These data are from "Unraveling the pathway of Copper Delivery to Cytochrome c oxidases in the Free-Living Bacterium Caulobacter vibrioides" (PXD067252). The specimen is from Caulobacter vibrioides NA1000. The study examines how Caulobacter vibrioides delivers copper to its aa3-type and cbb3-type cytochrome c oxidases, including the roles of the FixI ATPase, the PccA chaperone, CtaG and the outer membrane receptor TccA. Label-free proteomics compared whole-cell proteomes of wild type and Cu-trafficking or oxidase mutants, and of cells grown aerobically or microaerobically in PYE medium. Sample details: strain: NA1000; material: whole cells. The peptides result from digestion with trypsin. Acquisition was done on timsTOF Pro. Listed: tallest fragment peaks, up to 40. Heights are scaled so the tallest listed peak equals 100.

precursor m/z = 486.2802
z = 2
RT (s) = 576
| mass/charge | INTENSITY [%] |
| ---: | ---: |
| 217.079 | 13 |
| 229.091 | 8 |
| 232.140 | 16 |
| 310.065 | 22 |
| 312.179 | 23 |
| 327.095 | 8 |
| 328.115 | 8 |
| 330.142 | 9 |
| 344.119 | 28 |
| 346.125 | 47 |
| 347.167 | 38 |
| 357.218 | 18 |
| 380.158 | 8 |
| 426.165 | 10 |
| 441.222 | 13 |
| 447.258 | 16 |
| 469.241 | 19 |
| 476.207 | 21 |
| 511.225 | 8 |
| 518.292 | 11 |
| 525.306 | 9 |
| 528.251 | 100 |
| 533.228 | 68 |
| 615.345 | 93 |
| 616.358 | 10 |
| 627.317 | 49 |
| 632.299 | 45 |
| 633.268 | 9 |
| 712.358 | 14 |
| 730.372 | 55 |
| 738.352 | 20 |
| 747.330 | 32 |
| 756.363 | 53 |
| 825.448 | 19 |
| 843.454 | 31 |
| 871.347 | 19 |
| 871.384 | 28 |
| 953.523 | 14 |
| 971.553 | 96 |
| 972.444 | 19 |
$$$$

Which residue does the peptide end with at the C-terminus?
Lysine (K).

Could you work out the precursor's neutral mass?
970.546 Da, which is the difference m/z − 1.00728 multiplied by 2.

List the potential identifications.
KIDPAKGDK
Assignment confidence: firm

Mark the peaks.
  447.258 y4
  518.292 y5
  615.345 y6
  730.372 y7
  843.454 y8
  357.218 b3
  525.306 b5
  825.448 b8
  712.358 y7-H2O
  971.553 parent
  469.241 int. PAKGD
Probable second peptide in the scan: TDEVSEHR [z=2] - y2 312.179, b3 346.125, y3 441.222, y4 528.251, y5 627.317, y6 756.363